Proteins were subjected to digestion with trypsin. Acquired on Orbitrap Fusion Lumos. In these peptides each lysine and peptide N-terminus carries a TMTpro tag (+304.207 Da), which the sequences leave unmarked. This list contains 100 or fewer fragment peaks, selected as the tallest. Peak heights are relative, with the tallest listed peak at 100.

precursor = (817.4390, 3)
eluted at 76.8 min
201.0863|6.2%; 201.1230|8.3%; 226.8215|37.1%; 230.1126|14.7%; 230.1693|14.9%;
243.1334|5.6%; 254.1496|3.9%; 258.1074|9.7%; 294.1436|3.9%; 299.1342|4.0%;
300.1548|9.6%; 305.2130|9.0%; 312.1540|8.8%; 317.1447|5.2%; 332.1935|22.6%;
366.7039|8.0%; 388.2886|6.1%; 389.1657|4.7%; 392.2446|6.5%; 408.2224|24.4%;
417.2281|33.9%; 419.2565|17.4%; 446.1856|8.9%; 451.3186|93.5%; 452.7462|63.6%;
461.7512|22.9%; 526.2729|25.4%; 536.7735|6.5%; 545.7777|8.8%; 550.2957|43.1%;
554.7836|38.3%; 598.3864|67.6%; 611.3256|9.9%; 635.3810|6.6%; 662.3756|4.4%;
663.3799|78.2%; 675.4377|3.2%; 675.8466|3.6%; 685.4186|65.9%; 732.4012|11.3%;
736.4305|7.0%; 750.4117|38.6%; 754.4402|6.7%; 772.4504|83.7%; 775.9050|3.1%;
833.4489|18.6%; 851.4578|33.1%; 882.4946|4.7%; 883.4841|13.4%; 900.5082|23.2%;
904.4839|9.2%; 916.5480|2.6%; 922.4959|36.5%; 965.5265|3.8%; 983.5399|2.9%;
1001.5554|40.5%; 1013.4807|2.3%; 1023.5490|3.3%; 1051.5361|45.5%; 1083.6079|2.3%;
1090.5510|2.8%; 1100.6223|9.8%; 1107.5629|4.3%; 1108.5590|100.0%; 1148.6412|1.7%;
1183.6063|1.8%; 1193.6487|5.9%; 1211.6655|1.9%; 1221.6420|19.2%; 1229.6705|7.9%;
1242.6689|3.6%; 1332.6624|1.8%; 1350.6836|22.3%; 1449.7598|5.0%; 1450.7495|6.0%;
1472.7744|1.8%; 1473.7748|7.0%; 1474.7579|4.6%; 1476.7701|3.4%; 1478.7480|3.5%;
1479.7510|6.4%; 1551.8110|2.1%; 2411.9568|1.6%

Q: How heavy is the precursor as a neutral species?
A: The calculation (m/z − 1.00728) × 3 returns 2449.295 Da.

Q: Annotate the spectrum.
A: 451.3186 -> y1 +K, 598.3864 -> y2 +F, 685.4186 -> y3 +S, 772.4504 -> y4 +S, 900.5082 -> y5 +Q, 1001.5554 -> y6 +T, 1100.6223 -> y7 +V, 1229.6705 -> y8 +E, 419.2565 -> b1 +N, 550.2957 -> b2 +M, 663.3799 -> b3 +I, 750.4117 -> b4 +S, 851.4578 -> b5 +T, 922.4959 -> b6 +A, 1051.5361 -> b7 +E, 1108.5590 -> b8 +G, 1221.6420 -> b9 +I, 1350.6836 -> b10 +E, 1449.7598 -> b11 +V, 754.4402 -> y4-H2O, 882.4946 -> y5-H2O, 883.4841 -> y5-NH3, 983.5399 -> y6-H2O, 1211.6655 -> y8-H2O, 732.4012 -> b4-H2O, 833.4489 -> b5-H2O, 904.4839 -> b6-H2O, 1090.5510 -> b8-H2O, 635.3810 -> a3, 1023.5490 -> a7, 1193.6487 -> a9, 201.0863 -> int(AE), 201.1230 -> int(IS), 230.1126 -> int(TQ), 243.1334 -> int(IE), 258.1074 -> int(AEG), 299.1342 -> int(TQS-H2O), 300.1548 -> int(EGI), 317.1447 -> int(TQS), 389.1657 -> int(STAE), 305.2130 -> intact tag

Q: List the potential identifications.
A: NMISTAEGIEVTQSSFK, 99%

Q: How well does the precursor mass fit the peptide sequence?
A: The m/z should be 817.4413 in theory, so the error is -2.8 ppm.